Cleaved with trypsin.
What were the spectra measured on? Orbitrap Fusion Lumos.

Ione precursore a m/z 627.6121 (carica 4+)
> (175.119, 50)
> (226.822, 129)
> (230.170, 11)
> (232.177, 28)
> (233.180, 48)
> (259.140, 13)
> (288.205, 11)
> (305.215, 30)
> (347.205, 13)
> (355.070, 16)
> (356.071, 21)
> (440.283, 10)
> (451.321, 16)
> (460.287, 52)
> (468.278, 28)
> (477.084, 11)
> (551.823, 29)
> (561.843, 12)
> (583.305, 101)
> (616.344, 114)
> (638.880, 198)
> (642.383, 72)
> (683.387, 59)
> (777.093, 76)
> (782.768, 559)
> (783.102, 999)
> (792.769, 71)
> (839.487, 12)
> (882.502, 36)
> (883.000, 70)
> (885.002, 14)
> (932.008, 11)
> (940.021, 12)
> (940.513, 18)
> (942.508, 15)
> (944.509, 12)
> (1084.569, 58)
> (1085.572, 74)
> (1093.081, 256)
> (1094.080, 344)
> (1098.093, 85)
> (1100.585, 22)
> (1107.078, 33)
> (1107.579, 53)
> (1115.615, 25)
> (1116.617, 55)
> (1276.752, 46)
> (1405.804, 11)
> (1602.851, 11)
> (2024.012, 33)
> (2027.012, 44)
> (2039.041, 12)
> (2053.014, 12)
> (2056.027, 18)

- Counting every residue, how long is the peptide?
  Residue count: 14.

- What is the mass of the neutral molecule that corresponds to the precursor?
  Applying (m/z − 1.00728) × 4 yields 2506.419 Da.

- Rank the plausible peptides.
  #1 [TMTpro]-YDSK[TMTpro]EPGK[TMTpro]TELATR, 0.99

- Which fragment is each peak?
  y9++ = 638.880 | b5++ = 616.344 | b2 = 583.305 | y12+++ = 642.383 | b10+++ = 683.387 | y4 = 460.287 | y1 = 175.119 | y9 = 1276.752 | cleaved tag = 305.215 | b4++ = 551.823 | b1 = 468.278 | y2-NH3 = 259.140 | y3 = 347.205 | y7++ = 561.843 | y10 = 1405.804 | a1 = 440.283

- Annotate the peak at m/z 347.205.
  Ion y3 is the peak at m/z 347.205: the last 3 residues (ATR), charge 1+.

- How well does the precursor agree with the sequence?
  Error -0.8 ppm vs. calculated m/z 627.6126.